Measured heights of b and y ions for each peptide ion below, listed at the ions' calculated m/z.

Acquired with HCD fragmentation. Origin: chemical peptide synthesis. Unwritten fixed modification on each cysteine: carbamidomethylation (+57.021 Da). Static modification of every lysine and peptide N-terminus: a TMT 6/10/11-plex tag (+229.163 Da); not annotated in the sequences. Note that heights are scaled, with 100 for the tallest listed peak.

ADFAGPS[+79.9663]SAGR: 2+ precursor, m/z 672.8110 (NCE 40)
BEGIN PEAKS
175.119 <49> [y1+]
232.140 <8> [y2+]
301.207 <22> [b1+]
303.178 <7> [y3+]
390.210 <15> [y4+]
416.234 <100> [b2+]
563.303 <35> [b3+]
634.340 <43> [b4+]
691.361 <53> [b5+]
788.414 <2> [b6+]
END PEAKS

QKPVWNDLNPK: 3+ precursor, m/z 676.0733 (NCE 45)
BEGIN PEAKS
237.168 <5> [y2++]
358.229 <40> [b1+]
376.276 <42> [y1+]
406.773 <8> [b3++]
456.308 <19> [b4++]
473.328 <100> [y2+]
549.347 <5> [b5++]
587.371 <11> [y3+]
606.369 <7> [b6++]
663.882 <26> [b7++]
700.456 <6> [y4+]
715.487 <15> [b2+]
812.539 <2> [b3+]
815.482 <3> [y5+]
911.608 <5> [b4+]
929.525 <3> [y6+]
1115.605 <1> [y7+]
1211.730 <1> [b6+]
1311.726 <1> [y9+]
1326.757 <3> [b7+]
END PEAKS

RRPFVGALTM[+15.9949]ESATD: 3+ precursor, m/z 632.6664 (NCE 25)
BEGIN PEAKS
134.045 <7> [y1+]
235.092 <77> [y2+]
306.130 <6> [y3+]
393.162 <2> [y4+]
522.204 <2> [y5+]
563.856 <5> [b8++]
614.380 <5> [b9++]
687.898 <12> [b10++]
752.419 <26> [b11++]
795.935 <28> [b12++]
831.453 <100> [b13++]
881.977 <7> [b14++]
END PEAKS

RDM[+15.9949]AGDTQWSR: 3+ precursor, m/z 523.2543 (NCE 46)
BEGIN PEAKS
175.119 <100> [y1+]
193.639 <33> [b1++]
251.153 <70> [b2++]
262.151 <37> [y2+]
324.670 <3> [b3++]
386.271 <8> [b1+]
446.213 <20> [b6++]
448.230 <54> [y3+]
496.737 <4> [b7++]
501.298 <8> [b2+]
576.289 <40> [y4+]
677.337 <79> [y5+]
792.363 <15> [y6+]
849.385 <27> [y7+]
891.419 <4> [b6+]
920.422 <24> [y8+]
992.467 <2> [b7+]
END PEAKS

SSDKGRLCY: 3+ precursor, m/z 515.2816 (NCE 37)
BEGIN PEAKS
182.081 <24> [y1+]
317.202 <11> [b1+]
342.112 <31> [y2+]
404.234 <9> [b2+]
438.763 <45> [b4++]
467.274 <29> [b5++]
513.292 <100> [y6++]
519.261 <100> [b3+]
545.324 <4> [b6++]
570.805 <5> [y7++]
601.867 <7> [b7++]
614.321 <44> [y8++]
668.318 <9> [y5+]
END PEAKS

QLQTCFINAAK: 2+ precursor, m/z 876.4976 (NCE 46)
BEGIN PEAKS
358.229 <100> [b1+]
376.276 <28> [y1+]
447.313 <13> [y2+]
471.313 <33> [b2+]
518.350 <7> [y3+]
599.371 <27> [b3+]
632.393 <6> [y4+]
700.419 <9> [b4+]
745.477 <3> [y5+]
860.450 <9> [b5+]
1007.518 <3> [b6+]
END PEAKS

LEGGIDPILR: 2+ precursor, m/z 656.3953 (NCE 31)
BEGIN PEAKS
175.119 <8> [y1+]
343.254 <5> [b1+]
472.297 <5> [b2+]
498.340 <91> [y4+]
529.318 <1> [b3+]
586.340 <2> [b4+]
699.424 <3> [b5+]
814.451 <100> [b6+]
840.494 <5> [y8+]
911.504 <2> [b7+]
969.536 <6> [y9+]
1024.588 <6> [b8+]
1137.672 <4> [b9+]
END PEAKS